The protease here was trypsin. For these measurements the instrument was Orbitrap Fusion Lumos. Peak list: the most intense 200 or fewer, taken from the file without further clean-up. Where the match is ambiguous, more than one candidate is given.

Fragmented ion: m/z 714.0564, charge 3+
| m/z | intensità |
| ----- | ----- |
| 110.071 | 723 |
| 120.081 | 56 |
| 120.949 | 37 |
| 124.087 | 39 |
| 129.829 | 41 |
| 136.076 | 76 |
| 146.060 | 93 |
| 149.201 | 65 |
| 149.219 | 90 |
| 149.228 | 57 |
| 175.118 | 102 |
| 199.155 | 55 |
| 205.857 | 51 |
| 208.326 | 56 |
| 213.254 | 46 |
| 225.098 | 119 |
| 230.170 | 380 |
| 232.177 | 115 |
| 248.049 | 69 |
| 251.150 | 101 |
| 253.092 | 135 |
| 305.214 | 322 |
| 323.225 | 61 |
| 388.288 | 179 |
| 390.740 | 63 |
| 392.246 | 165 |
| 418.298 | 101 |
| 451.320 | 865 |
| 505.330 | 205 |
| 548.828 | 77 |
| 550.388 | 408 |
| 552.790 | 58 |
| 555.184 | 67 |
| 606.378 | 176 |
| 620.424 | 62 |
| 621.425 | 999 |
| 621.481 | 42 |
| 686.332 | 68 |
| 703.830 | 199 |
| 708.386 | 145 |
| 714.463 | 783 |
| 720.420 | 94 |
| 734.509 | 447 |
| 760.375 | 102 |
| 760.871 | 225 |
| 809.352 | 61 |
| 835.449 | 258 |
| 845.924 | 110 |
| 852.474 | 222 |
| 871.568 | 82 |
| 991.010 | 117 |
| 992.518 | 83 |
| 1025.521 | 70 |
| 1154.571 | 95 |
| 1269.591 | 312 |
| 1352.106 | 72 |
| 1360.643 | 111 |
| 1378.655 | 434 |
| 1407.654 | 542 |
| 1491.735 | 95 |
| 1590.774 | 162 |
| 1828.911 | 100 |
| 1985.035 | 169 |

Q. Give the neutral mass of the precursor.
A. Applying (m/z − 1.00728) × 3 yields 2139.147 Da.

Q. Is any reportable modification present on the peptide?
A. Yes, list a TMTpro tag on the N-terminus, oxidation to kynurenine on W6 and a TMTpro tag on K13.

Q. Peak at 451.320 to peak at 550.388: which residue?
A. The peaks are 99.068 apart, matching valine (V) with residue mass 99.068.

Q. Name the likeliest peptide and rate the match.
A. (tmtpro)-SLTNDW(kyn)EDHLAVK(tmtpro)
Probability correct: 0.90

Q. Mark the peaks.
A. immonium H = 110.071, int DH-CO = 225.098, int HL = 251.150, int DH = 253.092, cleaved tag = 305.214, b1 = 392.246, y1 = 451.320, b2 = 505.330, y2 = 550.388, b3 = 606.378, y3 = 621.425, b9++ = 703.830, prec-NH3+++ = 708.386, b4 = 720.420, y4 = 734.509, b10++ = 760.375, b5 = 835.449, y5 = 871.568, b6 = 1025.521, b7 = 1154.571, b8 = 1269.591, b11 = 1590.774

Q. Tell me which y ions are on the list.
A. y1, y2, y3, y4 and y5.

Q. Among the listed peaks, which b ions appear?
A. b1, b2, b3, b4, b5, b6, b7, b8, b9, b10 and b11.

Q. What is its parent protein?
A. Heat shock protein HSP 90-beta (Hsp90ab1, P11499), residues 307 to 319.

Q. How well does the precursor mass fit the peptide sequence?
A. The calculated value is m/z 714.0559, and the resulting error is +0.8 ppm.